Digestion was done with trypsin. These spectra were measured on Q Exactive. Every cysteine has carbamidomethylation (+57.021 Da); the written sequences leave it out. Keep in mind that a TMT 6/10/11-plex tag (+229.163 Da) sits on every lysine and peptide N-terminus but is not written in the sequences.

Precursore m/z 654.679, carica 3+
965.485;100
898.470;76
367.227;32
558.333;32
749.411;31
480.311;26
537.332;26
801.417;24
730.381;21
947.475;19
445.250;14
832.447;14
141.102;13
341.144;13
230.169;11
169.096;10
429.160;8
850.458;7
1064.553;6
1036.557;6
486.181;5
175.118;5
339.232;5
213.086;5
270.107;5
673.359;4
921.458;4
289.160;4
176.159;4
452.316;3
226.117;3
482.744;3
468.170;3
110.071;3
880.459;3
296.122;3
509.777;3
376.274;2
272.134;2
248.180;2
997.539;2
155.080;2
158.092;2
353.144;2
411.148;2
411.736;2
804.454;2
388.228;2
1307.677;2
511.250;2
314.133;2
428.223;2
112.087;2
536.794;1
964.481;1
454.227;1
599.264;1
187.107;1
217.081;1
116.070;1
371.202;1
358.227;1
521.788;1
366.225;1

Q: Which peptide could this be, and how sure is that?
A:
1. HIGPDTDVPAGDIGVGGR, probability 0.99

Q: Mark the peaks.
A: 110.071 [H immonium], 112.087 [R-17 immonium], 141.102 [internal PA-28], 155.080 [internal GP], 158.092 [y1-17], 169.096 [internal PA], 175.118 [y1], 213.086 [internal PD], 217.081 [internal DT], 226.117 [internal PAG], 230.169 [tag ion], 270.107 [internal GPD], 272.134 [y3-17], 289.160 [y3], 296.122 [internal PDT-18], 314.133 [internal PDT], 339.232 [a1], 341.144 [internal PAGD], 367.227 [b1], 371.202 [y4-17], 388.228 [y4], 428.223 [y5-17], 429.160 [internal PDTD], 445.250 [y5], 452.316 [a2], 454.227 [internal PAGDI], 480.311 [b2], 511.250 [internal PAGDIG], 537.332 [b3], 558.333 [y6], 673.359 [y7], 730.381 [y8], 749.411 [b5], 801.417 [y9], 832.447 [b6-18], 850.458 [b6], 880.459 [y10-18], 898.470 [y10], 947.475 [b7-18], 965.485 [b7], 997.539 [y11], 1036.557 [a8], 1064.553 [b8]

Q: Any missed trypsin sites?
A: Zero missed sites.

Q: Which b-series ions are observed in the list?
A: b1, b2, b3, b5, b6, b7 and b8.

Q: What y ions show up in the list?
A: y1, y3, y4, y5, y6, y7, y8, y9, y10 and y11.